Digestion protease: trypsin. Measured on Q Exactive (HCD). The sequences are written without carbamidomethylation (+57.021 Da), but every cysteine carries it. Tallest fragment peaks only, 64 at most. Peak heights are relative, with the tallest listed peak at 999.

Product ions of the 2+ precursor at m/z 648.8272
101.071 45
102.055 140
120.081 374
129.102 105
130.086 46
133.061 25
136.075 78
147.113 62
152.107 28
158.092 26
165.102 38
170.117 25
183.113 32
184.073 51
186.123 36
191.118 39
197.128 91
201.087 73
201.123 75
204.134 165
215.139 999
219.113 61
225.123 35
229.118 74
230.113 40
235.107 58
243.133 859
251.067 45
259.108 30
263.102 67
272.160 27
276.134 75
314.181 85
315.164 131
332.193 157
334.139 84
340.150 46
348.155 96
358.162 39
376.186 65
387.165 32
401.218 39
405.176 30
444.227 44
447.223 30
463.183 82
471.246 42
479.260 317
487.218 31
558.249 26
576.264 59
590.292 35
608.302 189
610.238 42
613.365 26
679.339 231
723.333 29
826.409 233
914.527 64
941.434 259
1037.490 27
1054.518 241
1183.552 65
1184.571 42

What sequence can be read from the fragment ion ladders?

Precursor m/z = 648.8272, charge = 2+, neutral mass = 1295.640 Da.

Reading from the C-terminal end, the y series starts at water plus a proton (19.018):
y1 147.113: +128.095 = K
y2 204.134: +57.021 = G
y3 332.193: +128.059 = Q
y4 479.260: +147.067 = F
y5 608.302: +129.042 = E
y6 679.339: +71.037 = A
y7 826.409: +147.070 = F
y8 941.434: +115.025 = D
y9 1054.518: +113.084 = L/I
y10 1183.552: +129.034 = E
Remaining mass between the last y ion and MH+: 113.10 = L/I

The b ladder begins at 1.007 (a proton) and is read from the N-terminus:
b2 243.133: +242.126 = maybe E + L/I, or K + N; order not shown
b4 471.246: +228.113 = maybe D + L/I, or E + V, or M + P; order not shown

Match = LELDFAEFQGK, mass (calc.) = 1295.640 Da. The steps do not tell L from I, so the letters chosen there are not shown by the ladders.

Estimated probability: 99%
Peak identities: 147.11: y1; 204.13: y2; 332.19: y3; 479.26: y4; 608.30: y5; 679.34: y6; 826.41: y7; 941.43: y8; 1054.52: y9; 1183.55: y10; 243.13: b2; 471.25: b4; 129.10: y1-H2O; 130.09: y1-NH3; 186.12: y2-H2O; 314.18: y3-H2O; 315.16: y3-NH3; 590.29: y5-H2O; 1037.49: y9-NH3; 225.12: b2-H2O; 215.14: a2; 191.12: FA-CO internal; 201.09: AE internal; 201.12: LD-CO internal; 219.11: FA internal; 229.12: LD internal; 235.11: DF-CO internal; 263.10: DF internal; 276.13: FQ internal; 334.14: DFA internal; 340.15: ELD-H2O internal; 348.16: FAE internal; 358.16: ELD internal; 376.19: LDF internal; 387.17: EFQ-H2O internal; 405.18: EFQ internal; 447.22: LDFA internal; 463.18: DFAE internal; 101.07: immonium Q; 102.06: immonium E; 120.08: immonium F